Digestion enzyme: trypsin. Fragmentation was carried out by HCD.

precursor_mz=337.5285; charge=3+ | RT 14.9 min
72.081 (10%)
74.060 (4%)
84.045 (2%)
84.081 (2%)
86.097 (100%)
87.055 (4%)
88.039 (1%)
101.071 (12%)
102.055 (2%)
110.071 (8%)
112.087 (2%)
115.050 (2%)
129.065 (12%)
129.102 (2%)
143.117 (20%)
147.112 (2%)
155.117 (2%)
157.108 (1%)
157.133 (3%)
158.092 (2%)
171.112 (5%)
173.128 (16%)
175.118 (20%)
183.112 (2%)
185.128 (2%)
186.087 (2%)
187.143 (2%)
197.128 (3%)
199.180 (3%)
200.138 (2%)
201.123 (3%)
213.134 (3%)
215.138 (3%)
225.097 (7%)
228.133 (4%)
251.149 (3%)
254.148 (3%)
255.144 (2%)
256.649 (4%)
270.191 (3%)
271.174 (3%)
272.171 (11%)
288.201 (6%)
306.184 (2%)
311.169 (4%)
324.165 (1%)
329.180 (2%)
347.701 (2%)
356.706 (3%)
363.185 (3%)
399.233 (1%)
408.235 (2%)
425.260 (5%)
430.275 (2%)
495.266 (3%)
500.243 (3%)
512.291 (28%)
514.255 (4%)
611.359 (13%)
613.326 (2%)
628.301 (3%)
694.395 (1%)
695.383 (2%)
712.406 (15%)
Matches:
#1 AGGLTVSHLR (99%)
PTMs: none
Calculated monoisotopic mass: 1009.5669 Da
Cleavages seen: 8 of 9
Order taken from the database: A1-G2
Annotated peaks: 72.081 -> immonium V; 74.060 -> immonium T; 86.097 -> immonium L/I; 87.055 -> internal-GG-CO; 101.071 -> a2; 110.071 -> immonium H; 112.087 -> immonium R-NH3; 115.050 -> internal-GG; 129.065 -> b2; 143.117 -> internal-GL-CO; 157.108 -> y1-H2O; 158.092 -> a3; 171.112 -> internal-GL; 173.128 -> internal-TV-CO; 175.118 -> y1; 183.112 -> internal-TV-H2O; 186.087 -> b3; 187.143 -> internal-LT-CO; 197.128 -> internal-LT-H2O; 201.123 -> internal-TV; 213.134 -> y3²⁺; 215.138 -> internal-LT; 225.097 -> internal-SH; 228.133 -> internal-GGL; 251.149 -> internal-HL; 256.649 -> y4²⁺; 270.191 -> y2-H2O; 271.174 -> y2-NH3; 288.201 -> y2; 306.184 -> y5²⁺; 324.165 -> internal-VSH; 329.180 -> internal-GGLT; 347.701 -> y6-H2O²⁺; 356.706 -> y6²⁺; 408.235 -> y3-NH3; 425.260 -> y3; 495.266 -> y4-NH3; 512.291 -> y4; 611.359 -> y5; 694.395 -> y6-H2O; 695.383 -> y6-NH3; 712.406 -> y6